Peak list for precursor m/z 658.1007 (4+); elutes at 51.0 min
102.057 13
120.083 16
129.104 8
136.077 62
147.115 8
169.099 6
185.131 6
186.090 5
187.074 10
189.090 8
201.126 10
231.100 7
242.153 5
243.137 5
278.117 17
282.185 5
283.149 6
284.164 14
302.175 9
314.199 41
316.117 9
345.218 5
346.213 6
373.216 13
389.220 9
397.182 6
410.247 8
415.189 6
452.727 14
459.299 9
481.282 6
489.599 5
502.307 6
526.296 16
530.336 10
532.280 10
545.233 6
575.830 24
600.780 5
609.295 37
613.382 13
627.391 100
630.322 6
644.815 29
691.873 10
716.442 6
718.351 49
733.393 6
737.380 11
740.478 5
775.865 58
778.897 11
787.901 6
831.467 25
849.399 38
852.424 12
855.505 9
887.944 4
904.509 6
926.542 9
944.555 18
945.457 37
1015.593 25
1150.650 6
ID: LREITPGHFVYC(cam)TEADIPALQAK
Estimated confidence: 99%
Calculated monoisotopic mass: 2628.3370 Da
Precursor mass error: +13.9 ppm
Matched intensity: 53%
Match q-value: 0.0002
Neutral mass: 2628.374 Da
Fragment assignments: 102.06 E immonium, 120.08 F immonium, 129.10 y1-H2O, 136.08 Y immonium, 147.12 y1, 169.10 int. PA, 185.13 int. AL, 187.07 int. AD, 201.13 y2-NH3, 231.10 int. TE, 242.15 int. LQ, 243.14 int. EI, 282.19 int. IPA, 302.18 b8+++, 314.20 y6++, 316.12 int. EAD, 346.21 y3, 410.25 int. PALQ, 459.30 y4, 481.28 int. PALQA, 526.30 b9++, 530.34 y5, 575.83 b10++, 627.39 y6, 737.38 b12++, 740.48 y7, 778.90 b13-H2O++, 787.90 b13++, 852.42 b14++, 855.51 y8, 887.94 b15++, 904.51 b8, 926.54 y9, 945.46 b16++, 1150.65 b10
Probably co-isolated: TSLAIDTILNQK, 2+, precursor 658.88. Ions: 189.09 b2, 373.22 b4, 389.22 y3, 502.31 y4, 716.44 y6, 831.47 y7, 944.56 y8, 1015.59 y9

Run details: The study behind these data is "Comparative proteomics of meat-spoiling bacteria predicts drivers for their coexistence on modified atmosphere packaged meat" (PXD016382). Recorded for this sample: material: bacterial cells; medium: meat simulation medium; time: exponential growth phase. Proteins were subjected to digestion with trypsin. Acquisition details: instrument Q Exactive HF-X, fragmentation HCD.